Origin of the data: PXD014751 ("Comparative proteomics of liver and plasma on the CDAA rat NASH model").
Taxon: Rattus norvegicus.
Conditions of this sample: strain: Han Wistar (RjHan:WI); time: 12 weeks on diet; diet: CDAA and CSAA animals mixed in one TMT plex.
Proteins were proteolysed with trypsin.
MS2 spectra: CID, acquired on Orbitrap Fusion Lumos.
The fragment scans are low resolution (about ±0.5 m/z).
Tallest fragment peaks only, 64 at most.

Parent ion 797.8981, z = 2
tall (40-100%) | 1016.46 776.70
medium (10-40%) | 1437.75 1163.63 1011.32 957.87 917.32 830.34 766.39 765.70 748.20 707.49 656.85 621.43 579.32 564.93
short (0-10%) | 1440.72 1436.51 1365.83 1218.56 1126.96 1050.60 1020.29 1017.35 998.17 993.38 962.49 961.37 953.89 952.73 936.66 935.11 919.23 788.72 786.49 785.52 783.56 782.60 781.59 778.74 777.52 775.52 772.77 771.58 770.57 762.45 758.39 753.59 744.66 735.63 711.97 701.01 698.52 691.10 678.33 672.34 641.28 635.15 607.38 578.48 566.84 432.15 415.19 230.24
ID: [+229.1629]-FSDVSPMGLPC[+57.0215]R
Assignment confidence: secure
Modifications: a TMT 6/10/11-plex tag on the N-terminus and carbamidomethylation on C11
Elemental formula: C66[13C]4H112N17[15N]O20S2
Precursor error: -1.9 ppm
Cleavages seen: 7 of 11
Protein: Cytochrome P450 2B3 (Cyp2b3, P13107)
Residues: 359-370
Neutral mass: 1593.782 Da
Order not shown by the fragments: S2-D3, P6-M7, P10-R12
Identified fragments:
  432.15 y3
  830.34 y7
  917.32 y8
  1016.46 y9
  1218.56 y11
  579.32 b3
  678.33 b4
  765.70 b5
  993.38 b7
  1050.60 b8
  1163.63 b9
  415.19 y3-NH3
  788.72 precursor-H2O++
  1017.35 y9 isotope